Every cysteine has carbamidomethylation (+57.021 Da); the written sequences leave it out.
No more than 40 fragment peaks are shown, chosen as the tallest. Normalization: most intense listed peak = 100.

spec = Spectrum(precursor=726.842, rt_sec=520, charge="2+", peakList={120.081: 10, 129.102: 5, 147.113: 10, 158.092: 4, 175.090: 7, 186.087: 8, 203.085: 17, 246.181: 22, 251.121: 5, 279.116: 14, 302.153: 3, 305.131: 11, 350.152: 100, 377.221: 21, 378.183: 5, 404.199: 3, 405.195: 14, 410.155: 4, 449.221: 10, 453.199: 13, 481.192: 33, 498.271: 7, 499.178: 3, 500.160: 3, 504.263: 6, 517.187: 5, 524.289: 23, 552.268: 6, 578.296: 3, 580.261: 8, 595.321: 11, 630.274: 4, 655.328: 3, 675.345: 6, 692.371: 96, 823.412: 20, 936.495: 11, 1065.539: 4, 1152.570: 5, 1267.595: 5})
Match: NADSELMPPPPER
Confidence: secure
Calculated mass: 1451.6715 Da
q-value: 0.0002
Precursor neutral mass: 1451.669 Da
Peak annotations:
498.271: y4
595.321: y5
692.371: y6
823.412: y7
936.495: y8
1065.539: y9
1152.570: y10
1267.595: y11
186.087: b2
517.187: b5
630.274: b6
578.296: y5-NH3
675.345: y6-NH3
499.178: b5-H2O
500.160: b5-NH3
158.092: a2

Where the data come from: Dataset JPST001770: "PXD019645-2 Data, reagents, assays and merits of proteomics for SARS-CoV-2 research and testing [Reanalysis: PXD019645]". Proteins were digested with trypsin. Acquired on Orbitrap Fusion Lumos.